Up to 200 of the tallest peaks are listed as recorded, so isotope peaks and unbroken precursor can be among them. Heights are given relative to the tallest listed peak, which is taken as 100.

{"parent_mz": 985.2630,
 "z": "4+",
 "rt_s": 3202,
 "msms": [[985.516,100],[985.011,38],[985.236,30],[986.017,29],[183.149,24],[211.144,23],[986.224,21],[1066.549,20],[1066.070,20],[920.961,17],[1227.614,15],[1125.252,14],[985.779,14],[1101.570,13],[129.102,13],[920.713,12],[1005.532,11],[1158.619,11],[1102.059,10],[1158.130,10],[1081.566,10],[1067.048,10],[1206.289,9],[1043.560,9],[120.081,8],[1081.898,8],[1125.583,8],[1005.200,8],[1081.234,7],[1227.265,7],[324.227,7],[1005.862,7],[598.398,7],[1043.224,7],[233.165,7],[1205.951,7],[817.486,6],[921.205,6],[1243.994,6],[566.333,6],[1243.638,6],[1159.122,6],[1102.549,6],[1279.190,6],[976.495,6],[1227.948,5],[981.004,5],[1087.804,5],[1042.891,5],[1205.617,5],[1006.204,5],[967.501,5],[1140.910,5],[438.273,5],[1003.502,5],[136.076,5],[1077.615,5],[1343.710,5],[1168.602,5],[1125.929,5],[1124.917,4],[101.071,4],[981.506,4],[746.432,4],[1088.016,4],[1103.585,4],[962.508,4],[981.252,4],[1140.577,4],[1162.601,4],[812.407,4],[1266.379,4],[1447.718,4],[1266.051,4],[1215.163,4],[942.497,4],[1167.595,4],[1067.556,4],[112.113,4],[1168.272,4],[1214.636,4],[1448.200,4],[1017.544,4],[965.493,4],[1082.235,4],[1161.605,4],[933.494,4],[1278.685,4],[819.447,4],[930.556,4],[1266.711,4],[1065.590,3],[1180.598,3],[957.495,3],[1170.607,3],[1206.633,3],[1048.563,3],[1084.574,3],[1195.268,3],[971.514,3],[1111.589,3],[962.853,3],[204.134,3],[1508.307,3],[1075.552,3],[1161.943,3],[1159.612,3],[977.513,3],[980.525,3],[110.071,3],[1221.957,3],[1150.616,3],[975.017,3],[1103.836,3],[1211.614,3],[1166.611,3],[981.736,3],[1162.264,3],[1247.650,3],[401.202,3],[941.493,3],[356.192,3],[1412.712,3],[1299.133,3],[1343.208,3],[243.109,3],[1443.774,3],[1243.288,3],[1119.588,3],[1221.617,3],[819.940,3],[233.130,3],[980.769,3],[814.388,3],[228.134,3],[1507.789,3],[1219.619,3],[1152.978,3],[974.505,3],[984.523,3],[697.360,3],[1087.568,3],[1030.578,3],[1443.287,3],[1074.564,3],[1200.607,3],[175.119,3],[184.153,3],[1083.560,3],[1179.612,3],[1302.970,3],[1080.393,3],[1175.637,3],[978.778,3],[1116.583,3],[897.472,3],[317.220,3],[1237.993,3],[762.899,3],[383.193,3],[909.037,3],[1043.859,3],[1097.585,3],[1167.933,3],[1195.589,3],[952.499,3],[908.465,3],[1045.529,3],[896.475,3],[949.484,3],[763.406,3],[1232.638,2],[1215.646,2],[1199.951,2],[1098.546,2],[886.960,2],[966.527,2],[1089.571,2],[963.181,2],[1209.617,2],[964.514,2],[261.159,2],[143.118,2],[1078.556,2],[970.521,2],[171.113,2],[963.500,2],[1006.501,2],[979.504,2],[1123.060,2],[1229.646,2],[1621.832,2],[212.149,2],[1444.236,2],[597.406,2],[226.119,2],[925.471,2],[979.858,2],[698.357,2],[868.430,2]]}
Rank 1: [+26.0157]-ALLNQMDLGASLEQLLAPGKANSFRDSENVMPALLGK (90%)
Theoretical neutral mass: 3937.0441 Da
Backbone bonds with an ion: 19 of 36
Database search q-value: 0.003
Protein match: Sulfatase (Amuc_0121, B2ULS2)
Organism: Akkermansia muciniphila
Neutral mass: 3937.023 Da
Residues the ladder does not order: A1-L2, G9-A10, G19-M31, P32-L34, G36-K37
Peak labels: 183.15 [a2+], 211.14 [b2+], 1066.07 [y20++], 1125.25 [y32+++ isotope], 1101.57 [y21++], 129.10 [y1-H2O+], 1005.53 [y29+++ isotope], 1158.13 [y22++], 1081.57 [y31+++ isotope], 1206.29 [y34+++ 2nd isotope], 1043.56 [y30+++ 2nd isotope], 120.08 [immonium F], 1081.90 [y31+++ 2nd isotope], 1125.58 [y32+++ 2nd isotope], 1005.20 [y29+++], 1081.23 [y31+++], 324.23 [b3+], 1005.86 [y29+++ 2nd isotope], 598.40 [y6+], 1043.22 [y30+++ isotope], 1205.95 [y34+++ isotope], 566.33 [b5+], 1279.19 [y24++ isotope], 981.00 [p-NH3++++], 1042.89 [y30+++], 1205.62 [y34+++], 1006.20 [y29+++ 3rd isotope], 438.27 [b4+], 1343.71 [y25++ isotope], 1168.60 [y33+++ 3rd isotope], 1124.92 [y32+++], 101.07 [immonium Q], 981.51 [p-NH3++++ 2nd isotope], 962.51 [y27+++], 981.25 [p-NH3++++ isotope], 1140.58 [b11+], 812.41 [b7+], 1167.60 [y33+++], 1168.27 [y33+++ 2nd isotope], 1214.64 [y23++], 1017.54 [y19++], 965.49 [b9-NH3+], 1082.24 [y31+++ 3rd isotope], 933.49 [y26+++], 1278.69 [y24++], 1206.63 [y34+++ 3rd isotope], 204.13 [y2+], 401.20 [internal ASLE], 356.19 [internal LNQ], 1412.71 [y13-NH3+], 1343.21 [y25++], 1243.29 [y35+++], 980.77 [p-H2O++++], 697.36 [b6+], 1443.29 [y27++], 184.15 [a2+ isotope], 317.22 [y3+], 1167.93 [y33+++ isotope], 908.47 [b8-NH3+], 212.15 [b2+ isotope], 226.12 [internal APG], 925.47 [b8+], 698.36 [b6+ isotope]

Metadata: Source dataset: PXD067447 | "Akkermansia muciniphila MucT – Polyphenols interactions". Organism(s): Akkermansia muciniphila ATCC BAA-835. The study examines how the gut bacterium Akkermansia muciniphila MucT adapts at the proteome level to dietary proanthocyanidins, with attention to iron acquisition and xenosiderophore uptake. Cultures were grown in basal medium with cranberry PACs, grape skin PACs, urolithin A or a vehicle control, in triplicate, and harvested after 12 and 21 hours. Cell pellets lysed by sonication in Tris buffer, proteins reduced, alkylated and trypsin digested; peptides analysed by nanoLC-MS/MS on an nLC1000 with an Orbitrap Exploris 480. Sample details: strain: MucT (ATCC BAA-835); material: cells; medium: basal medium; treatment: vehicle control; time: 21 h. The digesting enzyme was trypsin. These are HCD spectra acquired on Orbitrap Exploris 480.